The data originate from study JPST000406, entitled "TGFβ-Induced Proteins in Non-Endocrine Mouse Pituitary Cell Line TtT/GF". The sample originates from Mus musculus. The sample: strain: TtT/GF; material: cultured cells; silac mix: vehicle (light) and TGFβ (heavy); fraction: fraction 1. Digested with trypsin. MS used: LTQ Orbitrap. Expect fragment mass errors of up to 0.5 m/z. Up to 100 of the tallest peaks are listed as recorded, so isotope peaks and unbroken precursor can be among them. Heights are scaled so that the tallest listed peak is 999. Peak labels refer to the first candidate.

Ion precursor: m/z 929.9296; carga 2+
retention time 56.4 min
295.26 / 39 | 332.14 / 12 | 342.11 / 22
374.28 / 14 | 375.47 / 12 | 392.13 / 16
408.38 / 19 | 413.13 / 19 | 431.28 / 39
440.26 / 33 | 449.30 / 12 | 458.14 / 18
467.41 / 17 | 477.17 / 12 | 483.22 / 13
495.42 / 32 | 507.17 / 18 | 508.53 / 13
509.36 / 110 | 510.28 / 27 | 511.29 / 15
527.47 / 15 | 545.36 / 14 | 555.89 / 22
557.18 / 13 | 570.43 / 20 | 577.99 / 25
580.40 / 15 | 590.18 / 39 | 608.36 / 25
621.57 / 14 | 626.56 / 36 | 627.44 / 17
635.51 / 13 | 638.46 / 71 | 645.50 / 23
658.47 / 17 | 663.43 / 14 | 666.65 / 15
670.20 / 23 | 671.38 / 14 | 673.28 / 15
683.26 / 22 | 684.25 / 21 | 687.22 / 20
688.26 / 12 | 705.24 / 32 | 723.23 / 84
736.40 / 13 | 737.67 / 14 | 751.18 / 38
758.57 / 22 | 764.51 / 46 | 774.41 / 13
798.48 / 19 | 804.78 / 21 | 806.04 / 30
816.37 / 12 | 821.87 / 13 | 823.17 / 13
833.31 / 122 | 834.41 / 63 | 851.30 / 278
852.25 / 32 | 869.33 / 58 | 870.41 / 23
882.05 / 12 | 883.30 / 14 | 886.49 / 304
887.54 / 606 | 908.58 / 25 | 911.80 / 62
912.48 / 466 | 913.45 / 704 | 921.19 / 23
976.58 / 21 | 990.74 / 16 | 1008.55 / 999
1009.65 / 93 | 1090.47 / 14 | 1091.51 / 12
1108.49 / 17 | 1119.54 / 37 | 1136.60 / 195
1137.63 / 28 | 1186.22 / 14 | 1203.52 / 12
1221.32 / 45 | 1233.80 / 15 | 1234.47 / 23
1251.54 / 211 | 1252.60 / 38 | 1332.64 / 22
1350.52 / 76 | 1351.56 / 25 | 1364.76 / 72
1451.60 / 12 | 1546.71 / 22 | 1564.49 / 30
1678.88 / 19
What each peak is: 295.26 (y2) | 509.36 (y4) | 638.46 (y5) | 1008.55 (y8) | 1136.60 (y9) | 1251.54 (y10) | 626.56 (y10^2+) | 1364.76 (y11) | 764.51 (y12^2+) | 608.36 (b5) | 723.23 (b6) | 851.30 (b7) | 1350.52 (b11) | 1119.54 (y9-NH3) | 1234.47 (y10-NH3) | 590.18 (b5-H2O) | 705.24 (b6-H2O) | 833.31 (b7-H2O) | 1332.64 (b11-H2O) | 1546.71 (b13-H2O) | 510.28 (y4 isotope) | 852.25 (b7 isotope) | 1009.65 (y8 isotope) | 1137.63 (y9 isotope) | 1252.60 (y10 isotope) | 1351.56 (b11 isotope)
Best match: TDDYLDQPC[Carbamidomethyl]LETINR[Label:13C(6)]
Match confidence: very strong, 99%
PTMs: carbamidomethylation on C9 and a heavy SILAC label on R15
Elemental formula: C71[13C]6H121N21O30S
Calculated mass: 1857.8510 Da
Share of listed intensity explained: 44%
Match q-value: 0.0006
Source protein: Rab GDP dissociation inhibitor alpha (Gdi1, P50396)
Organism: Mus musculus
Residues the ladder does not order: T1-D3, P8-L10, T12-I13, N14-R15